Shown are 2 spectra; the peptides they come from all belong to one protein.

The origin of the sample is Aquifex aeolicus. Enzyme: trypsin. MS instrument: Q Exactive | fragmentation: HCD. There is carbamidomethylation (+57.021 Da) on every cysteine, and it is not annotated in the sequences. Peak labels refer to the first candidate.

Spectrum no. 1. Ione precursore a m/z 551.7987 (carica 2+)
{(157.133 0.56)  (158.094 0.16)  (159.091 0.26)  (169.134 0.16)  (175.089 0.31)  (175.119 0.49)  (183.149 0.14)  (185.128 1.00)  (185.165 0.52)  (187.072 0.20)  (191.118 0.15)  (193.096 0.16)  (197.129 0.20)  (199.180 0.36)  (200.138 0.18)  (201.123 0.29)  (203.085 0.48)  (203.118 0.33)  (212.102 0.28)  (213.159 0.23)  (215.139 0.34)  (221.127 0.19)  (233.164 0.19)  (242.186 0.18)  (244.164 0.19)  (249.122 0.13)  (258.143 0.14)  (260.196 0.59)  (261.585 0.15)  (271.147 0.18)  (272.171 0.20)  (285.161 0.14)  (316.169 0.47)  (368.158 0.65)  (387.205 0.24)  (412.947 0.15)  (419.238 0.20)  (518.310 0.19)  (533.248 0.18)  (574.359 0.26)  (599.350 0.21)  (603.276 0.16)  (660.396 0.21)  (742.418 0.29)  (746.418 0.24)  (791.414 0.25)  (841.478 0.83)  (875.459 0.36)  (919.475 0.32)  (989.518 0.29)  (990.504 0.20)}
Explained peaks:
y1-NH3 158.094
y1 175.119
a2 200.138
y2 272.171
y3 419.238
y4 518.310
y6 746.418
y7 875.459
Plausible peptides:
- INEDIVFPR (confidence 0.99)

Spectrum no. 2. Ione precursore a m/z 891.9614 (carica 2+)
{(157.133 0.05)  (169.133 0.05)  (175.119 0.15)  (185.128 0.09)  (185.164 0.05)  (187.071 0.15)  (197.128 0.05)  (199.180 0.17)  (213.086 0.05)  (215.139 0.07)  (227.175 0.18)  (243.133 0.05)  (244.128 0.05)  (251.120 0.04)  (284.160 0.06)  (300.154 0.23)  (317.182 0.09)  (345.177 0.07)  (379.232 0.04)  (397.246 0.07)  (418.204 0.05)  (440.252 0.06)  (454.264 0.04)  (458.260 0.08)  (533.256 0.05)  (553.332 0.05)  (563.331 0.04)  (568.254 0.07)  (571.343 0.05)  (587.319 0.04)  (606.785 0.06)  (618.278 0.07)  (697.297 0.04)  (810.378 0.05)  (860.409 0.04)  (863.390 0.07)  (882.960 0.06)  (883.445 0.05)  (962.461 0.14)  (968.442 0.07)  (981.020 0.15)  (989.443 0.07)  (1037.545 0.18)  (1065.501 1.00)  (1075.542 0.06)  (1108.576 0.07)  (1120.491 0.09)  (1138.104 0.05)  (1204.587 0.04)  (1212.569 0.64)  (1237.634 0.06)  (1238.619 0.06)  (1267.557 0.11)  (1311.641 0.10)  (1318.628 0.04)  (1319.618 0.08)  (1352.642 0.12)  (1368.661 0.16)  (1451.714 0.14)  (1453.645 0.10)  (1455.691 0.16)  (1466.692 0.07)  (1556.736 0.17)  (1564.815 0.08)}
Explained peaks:
int. AL-CO 157.133
y1 175.119
int. AL 185.128
int. LT-H2O 197.128
a2 199.180
int. LT 215.139
b2 227.175
int. LE 243.133
int. SGV 244.128
int. TSGV 345.177
b4-H2O 397.246
b5-H2O 454.264
y9^2 533.256
b6-H2O 553.332
y4 568.254
b6 571.343
y10^2 606.785
y5 697.297
y6 810.378
parent-H2O^2 882.960
parent-NH3^2 883.445
y8 968.442
y9 1065.501
y10 1212.569
y11 1311.641
y12 1368.661
y13 1455.691
y14 1556.736
Plausible peptides:
- ILTSGVFPSALEFMDR (confidence 0.99)
Likely also present: ETVGEFMEEIAEGEGR, 2+, precursor 891.90. Ions: y4 418.204, y6 618.278, y8 860.409, y10 1120.491, y11 1267.557

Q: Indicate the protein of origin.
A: D-lactate dehydrogenase (dld1, O67645).

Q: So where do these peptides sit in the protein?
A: ILTSGVFPSALEFMDR (263-278), INEDIVFPR (360-368).

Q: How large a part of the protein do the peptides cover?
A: They account for 25 of the protein's 482 residues (5%).